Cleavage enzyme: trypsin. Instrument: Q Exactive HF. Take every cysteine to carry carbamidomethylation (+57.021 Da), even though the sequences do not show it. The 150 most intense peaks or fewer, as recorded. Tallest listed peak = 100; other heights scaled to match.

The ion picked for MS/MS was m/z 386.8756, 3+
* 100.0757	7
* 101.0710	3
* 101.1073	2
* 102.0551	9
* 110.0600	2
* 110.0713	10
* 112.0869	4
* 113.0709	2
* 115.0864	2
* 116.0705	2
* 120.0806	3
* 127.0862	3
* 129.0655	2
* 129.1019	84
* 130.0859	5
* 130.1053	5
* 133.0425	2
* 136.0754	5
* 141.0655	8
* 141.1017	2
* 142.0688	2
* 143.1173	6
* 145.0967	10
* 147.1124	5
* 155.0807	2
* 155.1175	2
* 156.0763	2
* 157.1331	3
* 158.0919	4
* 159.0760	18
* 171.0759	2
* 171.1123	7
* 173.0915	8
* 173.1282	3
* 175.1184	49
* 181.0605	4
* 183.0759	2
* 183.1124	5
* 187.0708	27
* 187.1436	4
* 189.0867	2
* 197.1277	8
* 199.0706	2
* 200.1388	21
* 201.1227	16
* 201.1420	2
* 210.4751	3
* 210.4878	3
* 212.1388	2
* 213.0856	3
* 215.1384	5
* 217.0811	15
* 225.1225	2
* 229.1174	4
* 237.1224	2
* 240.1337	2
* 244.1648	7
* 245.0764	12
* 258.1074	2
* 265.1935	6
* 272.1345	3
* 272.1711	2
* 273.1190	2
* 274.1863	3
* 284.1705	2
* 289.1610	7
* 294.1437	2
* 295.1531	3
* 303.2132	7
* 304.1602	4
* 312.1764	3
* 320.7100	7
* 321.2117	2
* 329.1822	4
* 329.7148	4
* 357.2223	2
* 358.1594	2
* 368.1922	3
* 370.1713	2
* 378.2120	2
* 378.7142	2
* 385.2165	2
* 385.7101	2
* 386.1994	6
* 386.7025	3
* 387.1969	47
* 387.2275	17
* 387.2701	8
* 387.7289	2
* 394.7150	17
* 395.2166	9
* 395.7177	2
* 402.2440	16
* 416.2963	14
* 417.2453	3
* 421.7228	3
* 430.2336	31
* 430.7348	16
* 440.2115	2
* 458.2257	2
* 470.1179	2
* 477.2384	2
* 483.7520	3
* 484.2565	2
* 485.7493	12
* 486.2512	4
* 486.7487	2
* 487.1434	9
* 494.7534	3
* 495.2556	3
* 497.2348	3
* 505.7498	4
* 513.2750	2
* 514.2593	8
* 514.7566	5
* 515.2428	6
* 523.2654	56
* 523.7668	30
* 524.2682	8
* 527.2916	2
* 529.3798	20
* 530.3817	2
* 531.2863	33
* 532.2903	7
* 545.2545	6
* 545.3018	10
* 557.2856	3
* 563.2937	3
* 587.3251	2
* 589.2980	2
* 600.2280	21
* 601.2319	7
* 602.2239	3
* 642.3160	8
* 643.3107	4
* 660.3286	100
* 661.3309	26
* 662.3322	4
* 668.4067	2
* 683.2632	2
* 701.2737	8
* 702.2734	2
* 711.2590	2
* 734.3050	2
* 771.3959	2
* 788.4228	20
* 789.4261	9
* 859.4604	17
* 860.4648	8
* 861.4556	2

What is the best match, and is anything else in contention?
IGEAKEELNR, probability 0.99

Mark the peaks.
101.11 -> imm(K) | 102.06 -> imm(E) | 112.09 -> imm(R-NH3) | 143.12 -> a2 | 158.09 -> y1-NH3 | 159.08 -> GE-CO internal | 171.11 -> b2 | 175.12 -> y1 | 187.07 -> GE internal | 200.14 -> AK internal | 201.14 -> AK internal isotope | 258.11 -> GEA internal | 272.13 -> y2-NH3 | 289.16 -> y2 | 329.18 -> EAK internal | 385.22 -> y3-NH3 | 386.20 -> GEAK internal | 394.72 -> y6++ | 395.22 -> y6++ isotope | 395.72 -> y6++ 2nd isotope | 402.24 -> y3 | 421.72 -> y7-NH3++ | 430.23 -> y7++ | 430.73 -> y7++ isotope | 458.23 -> EAKE internal | 485.75 -> y8-H2O++ | 486.25 -> y8-H2O++ isotope | 486.75 -> y8-H2O++ 2nd isotope | 494.75 -> y8++ | 495.26 -> y8++ isotope | 513.28 -> y4-H2O | 514.26 -> y4-NH3 | 523.27 -> y9++ | 523.77 -> y9++ isotope | 524.27 -> y9++ 2nd isotope | 531.29 -> y4 | 532.29 -> y4 isotope | 642.32 -> y5-H2O | 660.33 -> y5 | 661.33 -> y5 isotope | 662.33 -> y5 2nd isotope | 771.40 -> y6-NH3 | 788.42 -> y6 | 789.43 -> y6 isotope | 859.46 -> y7 | 860.46 -> y7 isotope